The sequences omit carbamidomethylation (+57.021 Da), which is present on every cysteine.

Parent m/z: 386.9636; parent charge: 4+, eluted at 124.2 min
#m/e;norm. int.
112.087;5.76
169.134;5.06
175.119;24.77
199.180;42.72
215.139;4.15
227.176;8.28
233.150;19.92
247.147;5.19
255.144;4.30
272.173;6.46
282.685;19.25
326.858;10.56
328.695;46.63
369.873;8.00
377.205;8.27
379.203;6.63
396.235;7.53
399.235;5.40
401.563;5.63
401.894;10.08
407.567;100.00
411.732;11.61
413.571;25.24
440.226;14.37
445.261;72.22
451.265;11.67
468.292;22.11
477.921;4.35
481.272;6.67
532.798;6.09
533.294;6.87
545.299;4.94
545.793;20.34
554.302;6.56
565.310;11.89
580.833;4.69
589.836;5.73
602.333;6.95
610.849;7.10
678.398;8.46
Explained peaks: 112.09: imm(R-NH3) | 175.12: y1 | 199.18: a2 | 227.18: b2 | 328.70: y5^2 | 399.24: int LER | 411.73: y7-H3PO4^2 | 440.23: y10^3 | 477.92: y11^3 | 554.30: y9-H3PO4^2 | 610.85: y10-H3PO4^2
What it could be:
1. LLLERPS(ph)PIRDR (very strong, 99%)
Calculated mass: 1543.8236 Da
Mass error: +1.1 ppm
Explained intensity: 29%
Cleavages seen: 4 of 11
Protein match: RNA-binding protein 15 (RBM15, Q96T37)
Location: 694-705
Species: Homo sapiens
Residues the ladder does not order: L3-S7, P8-D11

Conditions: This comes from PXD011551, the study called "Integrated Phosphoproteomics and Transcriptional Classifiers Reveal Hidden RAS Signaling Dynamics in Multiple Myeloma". Sample species: Homo sapiens. Phosphoproteomics of human multiple myeloma cell lines to study RAS-related signaling. Here two lines, MM.1S and AMO-1, are profiled in three biological replicates each, label-free. The sample: health: multiple myeloma; strain: MM.1S; extract: phosphopeptide enrichment (Fe3+-IMAC). enzyme=trypsin. These are HCD spectra acquired on Q Exactive Plus.